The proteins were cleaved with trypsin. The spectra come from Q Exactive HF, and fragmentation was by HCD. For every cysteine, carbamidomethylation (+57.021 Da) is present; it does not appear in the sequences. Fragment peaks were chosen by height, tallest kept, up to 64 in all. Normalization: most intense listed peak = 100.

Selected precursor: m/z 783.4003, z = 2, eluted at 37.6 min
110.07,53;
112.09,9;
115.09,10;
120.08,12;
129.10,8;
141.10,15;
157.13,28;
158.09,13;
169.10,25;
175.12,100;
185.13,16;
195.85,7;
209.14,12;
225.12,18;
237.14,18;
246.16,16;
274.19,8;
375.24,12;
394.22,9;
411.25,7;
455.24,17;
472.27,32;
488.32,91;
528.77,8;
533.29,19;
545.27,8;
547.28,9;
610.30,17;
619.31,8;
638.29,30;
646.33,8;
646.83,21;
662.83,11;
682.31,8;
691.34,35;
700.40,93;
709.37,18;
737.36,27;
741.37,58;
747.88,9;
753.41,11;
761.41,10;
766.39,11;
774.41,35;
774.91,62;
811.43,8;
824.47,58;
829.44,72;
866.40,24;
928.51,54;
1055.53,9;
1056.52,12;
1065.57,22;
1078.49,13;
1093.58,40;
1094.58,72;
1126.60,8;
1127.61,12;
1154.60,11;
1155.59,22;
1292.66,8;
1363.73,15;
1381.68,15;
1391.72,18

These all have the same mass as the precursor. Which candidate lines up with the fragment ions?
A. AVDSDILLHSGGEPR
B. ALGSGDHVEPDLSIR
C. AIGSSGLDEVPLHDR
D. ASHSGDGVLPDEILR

ALGSGDHVEPDLSIR (B). Totals of matched b and y ions: 2 for A, 17 for B, 9 for C and 3 for D.

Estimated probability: 0.99
What each peak is: 175.12 (y1), 375.24 (y3), 488.32 (y4), 700.40 (y6), 829.44 (y7), 928.51 (y8), 1065.57 (y9), 533.29 (y9²⁺), 619.31 (y11²⁺), 662.83 (y12²⁺), 1381.68 (y13), 691.34 (y13²⁺), 747.88 (y14²⁺), 185.13 (b2), 638.29 (b7), 737.36 (b8), 866.40 (b9), 158.09 (y1-NH3), 811.43 (y7-H2O), 157.13 (a2), 709.37 (a8), 209.14 (internal-HV-CO), 237.14 (internal-HV), 110.07 (H immonium), 112.09 (R-NH3 immonium)